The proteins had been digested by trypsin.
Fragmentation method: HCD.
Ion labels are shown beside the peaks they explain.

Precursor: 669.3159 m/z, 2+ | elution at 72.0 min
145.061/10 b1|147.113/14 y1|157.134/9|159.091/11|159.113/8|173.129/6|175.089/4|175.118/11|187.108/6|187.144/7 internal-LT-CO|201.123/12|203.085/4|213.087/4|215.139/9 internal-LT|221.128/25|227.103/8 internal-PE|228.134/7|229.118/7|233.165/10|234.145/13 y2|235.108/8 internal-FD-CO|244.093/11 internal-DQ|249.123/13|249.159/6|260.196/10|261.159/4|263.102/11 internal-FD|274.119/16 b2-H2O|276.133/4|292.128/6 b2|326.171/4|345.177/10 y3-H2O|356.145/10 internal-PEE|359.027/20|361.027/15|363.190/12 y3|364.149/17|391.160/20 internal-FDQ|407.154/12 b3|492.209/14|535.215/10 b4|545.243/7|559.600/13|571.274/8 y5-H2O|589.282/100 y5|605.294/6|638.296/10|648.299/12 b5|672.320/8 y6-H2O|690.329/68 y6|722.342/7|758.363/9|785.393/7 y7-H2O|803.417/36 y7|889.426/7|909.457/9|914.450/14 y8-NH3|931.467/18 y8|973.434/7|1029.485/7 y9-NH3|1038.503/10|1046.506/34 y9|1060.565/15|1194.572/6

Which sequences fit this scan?
1) [+43.0058]-TFDQLTPEESK - 99%

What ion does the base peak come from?
The annotation at m/z 589.282 is y5, which stands for the last 5 residues (PEESK), charge 1+.

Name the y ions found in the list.
y1, y2, y3, y5, y6, y7, y8 and y9.

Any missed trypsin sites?
Zero missed sites.